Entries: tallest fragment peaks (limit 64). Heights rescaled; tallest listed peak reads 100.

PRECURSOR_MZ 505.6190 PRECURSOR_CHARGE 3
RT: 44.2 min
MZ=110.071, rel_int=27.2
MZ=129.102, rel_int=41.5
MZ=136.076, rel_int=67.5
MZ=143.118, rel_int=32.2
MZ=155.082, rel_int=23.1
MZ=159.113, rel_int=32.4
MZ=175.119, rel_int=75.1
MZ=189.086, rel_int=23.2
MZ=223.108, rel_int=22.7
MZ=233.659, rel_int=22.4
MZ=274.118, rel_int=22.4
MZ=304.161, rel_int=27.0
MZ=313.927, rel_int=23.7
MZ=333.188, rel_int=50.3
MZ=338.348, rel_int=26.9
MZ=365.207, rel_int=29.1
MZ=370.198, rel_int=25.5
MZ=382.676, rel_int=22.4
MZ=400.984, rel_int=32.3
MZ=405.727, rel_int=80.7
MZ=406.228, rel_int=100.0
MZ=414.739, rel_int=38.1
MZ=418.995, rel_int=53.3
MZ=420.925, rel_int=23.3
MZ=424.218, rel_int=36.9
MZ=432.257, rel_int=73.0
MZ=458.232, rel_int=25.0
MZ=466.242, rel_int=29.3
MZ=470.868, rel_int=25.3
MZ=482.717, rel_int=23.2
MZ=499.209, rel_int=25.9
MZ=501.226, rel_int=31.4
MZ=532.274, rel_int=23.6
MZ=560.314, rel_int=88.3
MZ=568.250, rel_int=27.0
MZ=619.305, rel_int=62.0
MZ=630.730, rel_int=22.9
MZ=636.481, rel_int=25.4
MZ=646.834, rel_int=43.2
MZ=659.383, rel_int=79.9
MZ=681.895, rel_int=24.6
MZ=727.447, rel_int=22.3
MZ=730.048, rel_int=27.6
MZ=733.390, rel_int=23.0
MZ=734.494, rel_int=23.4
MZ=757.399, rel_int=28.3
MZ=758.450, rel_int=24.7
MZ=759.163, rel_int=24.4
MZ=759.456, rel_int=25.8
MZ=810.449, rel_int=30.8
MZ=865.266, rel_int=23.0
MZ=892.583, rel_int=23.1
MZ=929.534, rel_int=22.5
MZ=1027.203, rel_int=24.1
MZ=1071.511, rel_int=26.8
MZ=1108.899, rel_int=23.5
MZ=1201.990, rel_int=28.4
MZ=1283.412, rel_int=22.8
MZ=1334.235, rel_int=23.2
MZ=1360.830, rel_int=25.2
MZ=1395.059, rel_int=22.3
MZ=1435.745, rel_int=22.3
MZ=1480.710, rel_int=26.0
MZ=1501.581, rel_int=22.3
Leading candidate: KALGHSYVVQVASR
Probability: 90%
Mods: none | Formula: C67H111N21O19 | Monoisotopic mass: 1513.8365 Da | Precursor mass error: -0.9 ppm | Intensity explained: 25% | Bonds covered: 6 of 13 | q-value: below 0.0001 | Protein's organism: Chlamydomonas reinhardtii | Residues the ladder does not order: K1-Y7, A12-S13
Ion assignments: imm(H) 110.071 | imm(Y) 136.076 | y1 175.119 | y3 333.188 | b7-H2O^2+ 370.198 | y4 432.257 | y5 560.314 | y6 659.383 | b7 757.399 | y7 758.450

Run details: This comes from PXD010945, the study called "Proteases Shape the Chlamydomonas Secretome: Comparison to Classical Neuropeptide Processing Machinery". The sample under study is from Chlamydomonas reinhardtii. Conditions of this sample: material: soluble secretome of mating gametes; extract: SDS-PAGE gel slice, tryptic digest. enzyme=trypsin. The instrument in this experiment was Orbitrap Fusion.